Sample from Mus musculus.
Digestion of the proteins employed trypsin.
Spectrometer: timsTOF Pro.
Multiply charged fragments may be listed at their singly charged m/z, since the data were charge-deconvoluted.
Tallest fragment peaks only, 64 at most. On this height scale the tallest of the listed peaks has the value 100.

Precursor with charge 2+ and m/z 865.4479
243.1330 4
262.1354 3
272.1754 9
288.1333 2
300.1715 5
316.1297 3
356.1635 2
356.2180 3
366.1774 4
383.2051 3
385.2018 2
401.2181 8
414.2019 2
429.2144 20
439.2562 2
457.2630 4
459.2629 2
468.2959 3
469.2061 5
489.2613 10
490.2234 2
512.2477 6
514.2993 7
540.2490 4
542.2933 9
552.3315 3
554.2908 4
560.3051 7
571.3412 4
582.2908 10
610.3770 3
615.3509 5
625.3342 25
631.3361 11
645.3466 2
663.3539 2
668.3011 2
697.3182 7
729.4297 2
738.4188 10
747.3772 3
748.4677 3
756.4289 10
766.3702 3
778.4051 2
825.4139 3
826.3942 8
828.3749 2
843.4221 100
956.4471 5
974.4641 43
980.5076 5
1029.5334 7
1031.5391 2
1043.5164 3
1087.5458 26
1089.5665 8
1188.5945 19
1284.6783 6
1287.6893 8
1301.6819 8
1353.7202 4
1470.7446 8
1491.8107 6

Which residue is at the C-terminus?
K, that is, lysine.

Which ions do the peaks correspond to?
y2 262.1354, y4 489.2613, y5 560.3051, y6 631.3361, y8 843.4221, y9 974.4641, y10 1087.5458, y11 1188.5945, y12 1301.6819, b2 243.1330, b3 429.2144, b4 542.2933, b6 756.4289, y8-H2O 825.4139, y8-NH3 826.3942, y9-H2O 956.4471, y13-NH3 1470.7446, b5-H2O 625.3342, b6-H2O 738.4188, a3 401.2181, a4 514.2993, int(WL-CO) 272.1754, int(EW-CO) 288.1333, int(WL) 300.1715, int(EW) 316.1297, int(ANLD) 414.2019, int(LTLM) 459.2629, int(PDAAN) 469.2061, int(PDAANL) 582.2908

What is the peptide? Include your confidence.
LEWLTLMPDAANLDK [confident, 99%]

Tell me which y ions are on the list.
y2, y4, y5, y6, y8, y9, y10, y11 and y12.

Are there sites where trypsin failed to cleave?
No, none.